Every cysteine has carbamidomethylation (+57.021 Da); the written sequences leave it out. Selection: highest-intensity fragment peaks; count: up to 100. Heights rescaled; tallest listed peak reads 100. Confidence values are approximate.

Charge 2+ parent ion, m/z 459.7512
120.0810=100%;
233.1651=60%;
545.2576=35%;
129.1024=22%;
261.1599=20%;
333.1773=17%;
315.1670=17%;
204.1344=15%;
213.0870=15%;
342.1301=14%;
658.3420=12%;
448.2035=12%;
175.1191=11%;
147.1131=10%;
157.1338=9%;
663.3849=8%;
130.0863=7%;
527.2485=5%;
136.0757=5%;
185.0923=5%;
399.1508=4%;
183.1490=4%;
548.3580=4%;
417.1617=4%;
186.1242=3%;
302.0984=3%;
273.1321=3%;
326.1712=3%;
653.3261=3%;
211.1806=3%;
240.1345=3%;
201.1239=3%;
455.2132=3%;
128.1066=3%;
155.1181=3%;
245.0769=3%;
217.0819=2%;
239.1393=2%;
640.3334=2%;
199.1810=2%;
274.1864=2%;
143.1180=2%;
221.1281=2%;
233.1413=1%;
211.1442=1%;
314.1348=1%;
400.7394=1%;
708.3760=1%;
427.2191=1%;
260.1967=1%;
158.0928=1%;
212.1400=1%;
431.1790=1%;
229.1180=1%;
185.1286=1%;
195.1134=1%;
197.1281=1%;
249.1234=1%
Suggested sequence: FLLPDEGK
Assignment confidence: tentative, 50%
Other possibilities: FILPDEGK - tentative, 50%
Measured neutral mass: 917.488 Da
Peak annotations (best match): {"imm(F)": 120.0810, "y1-H2O": 129.1024, "y1-NH3": 130.0863, "y1": 147.1131, "internal LP-CO": 183.1490, "internal PD-CO": 185.0923, "y2-H2O": 186.1242, "y2": 204.1344, "internal LP": 211.1442, "internal PD": 213.0870, "internal DE-CO": 217.0819, "a2": 233.1651, "internal DE": 245.0769, "b2": 261.1599, "y5++": 273.1321, "internal DEG": 302.0984, "y3-H2O": 315.1670, "internal LPD": 326.1712, "y3": 333.1773, "internal PDE": 342.1301, "internal PDEG": 399.1508, "y4-NH3": 431.1790, "y4": 448.2035, "internal LPDE": 455.2132, "y5-H2O": 527.2485, "y5": 545.2576, "y6-H2O": 640.3334, "y6": 658.3420}

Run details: Digestion: trypsin. The measurements used Q Exactive as the mass spectrometer and HCD for fragmentation.